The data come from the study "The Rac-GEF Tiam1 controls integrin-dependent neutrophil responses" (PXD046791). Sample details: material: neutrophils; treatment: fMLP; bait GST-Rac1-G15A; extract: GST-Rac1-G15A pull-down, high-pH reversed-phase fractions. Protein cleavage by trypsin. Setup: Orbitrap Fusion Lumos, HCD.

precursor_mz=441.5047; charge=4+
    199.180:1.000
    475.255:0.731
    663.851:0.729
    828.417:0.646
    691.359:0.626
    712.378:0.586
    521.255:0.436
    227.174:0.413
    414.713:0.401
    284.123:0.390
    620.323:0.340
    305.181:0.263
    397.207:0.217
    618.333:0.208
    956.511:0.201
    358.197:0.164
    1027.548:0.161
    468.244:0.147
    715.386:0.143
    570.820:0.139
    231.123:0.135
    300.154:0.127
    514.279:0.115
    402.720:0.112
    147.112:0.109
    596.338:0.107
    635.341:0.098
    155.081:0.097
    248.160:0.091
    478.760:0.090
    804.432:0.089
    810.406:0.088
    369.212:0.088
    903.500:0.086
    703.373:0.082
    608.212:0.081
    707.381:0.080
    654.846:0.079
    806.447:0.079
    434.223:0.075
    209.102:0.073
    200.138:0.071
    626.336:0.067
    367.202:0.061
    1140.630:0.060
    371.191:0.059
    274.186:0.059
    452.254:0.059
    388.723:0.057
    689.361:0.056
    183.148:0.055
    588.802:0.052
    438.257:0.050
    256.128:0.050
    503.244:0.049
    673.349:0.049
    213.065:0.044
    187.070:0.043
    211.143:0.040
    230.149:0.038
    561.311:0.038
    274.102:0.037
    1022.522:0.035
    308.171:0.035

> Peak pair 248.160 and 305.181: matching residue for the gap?
Gap: 57.021 | Match: glycine (G) | Residue mass: 57.021

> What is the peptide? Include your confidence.
LLLPGELAKHAVSEGTK (prob. 99%)

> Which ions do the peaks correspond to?
199.180 [a2] | 475.255 [y14 3+] | 663.851 [y13 2+] | 828.417 [y8] | 691.359 [y7] | 712.378 [y14 2+] | 521.255 [y5] | 227.174 [b2] | 414.713 [y8 2+] | 284.123 [int(PGE)] | 620.323 [y6] | 305.181 [y3] | 397.207 [int(LPGE)] | 956.511 [y9] | 1027.548 [y10] | 468.244 [int(PGELA)] | 570.820 [y11 2+] | 300.154 [int(GEL)] | 514.279 [y10 2+] | 147.112 [y1] | 596.338 [int(PGELAK)] | 635.341 [y12 2+] | 155.081 [int(PG)] | 248.160 [y2] | 478.760 [y9 2+] | 810.406 [y8-H2O] | 703.373 [y14-H2O 2+] | 654.846 [y13-H2O 2+] | 434.223 [y4] | 209.102 [y4-NH3 2+] | 200.138 [int(AK)] | 626.336 [y12-H2O 2+] | 1140.630 [y11] | 371.191 [int(GELA)] | 183.148 [int(LP-CO)] | 503.244 [y5-H2O] | 673.349 [y7-H2O] | 187.070 [int(GE)] | 211.143 [int(LP)] | 230.149 [y2-H2O] | 274.102 [int(SEG)] | 308.171 [int(HAV)]

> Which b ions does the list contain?
b2.

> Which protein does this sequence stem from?
H2B.U histone 2 (H2bu2, Q9D2U9), residues 101 to 117 (not unique: other genes encoding it, 14).

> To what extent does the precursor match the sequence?
The calculated m/z comes out at 441.5070, for an error of -5.2 ppm.

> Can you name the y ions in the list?
y1, y2, y3, y4, y5, y6, y7, y8, y9, y10, y11, y12, y13 and y14.